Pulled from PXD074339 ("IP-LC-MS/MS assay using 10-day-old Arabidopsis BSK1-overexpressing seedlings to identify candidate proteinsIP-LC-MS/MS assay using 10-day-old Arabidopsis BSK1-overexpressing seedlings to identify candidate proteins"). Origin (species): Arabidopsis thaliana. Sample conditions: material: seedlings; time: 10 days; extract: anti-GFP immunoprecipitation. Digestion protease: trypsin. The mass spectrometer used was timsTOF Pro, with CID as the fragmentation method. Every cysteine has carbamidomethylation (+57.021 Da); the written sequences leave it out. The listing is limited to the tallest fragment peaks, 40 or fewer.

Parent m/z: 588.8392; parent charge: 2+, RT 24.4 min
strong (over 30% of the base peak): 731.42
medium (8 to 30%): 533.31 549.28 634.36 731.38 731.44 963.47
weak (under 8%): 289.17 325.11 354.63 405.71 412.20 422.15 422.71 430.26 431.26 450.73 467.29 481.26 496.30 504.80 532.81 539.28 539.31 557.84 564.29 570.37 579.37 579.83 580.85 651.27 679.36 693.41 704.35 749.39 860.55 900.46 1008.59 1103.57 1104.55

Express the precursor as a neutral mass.
Result 1175.664 Da; calc: (m/z − 1.00728) × 2.

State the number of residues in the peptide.
It contains 11 residues.

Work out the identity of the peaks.
533.31 = y5, 634.36 = y6 +T, 430.26 = y8 2+ +KP, 539.31 = y10 2+ +AF, 731.42 = b7

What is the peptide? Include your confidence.
VAFKPTSTIGR
Posterior probability: 99%

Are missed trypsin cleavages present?
None.

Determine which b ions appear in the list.
b7.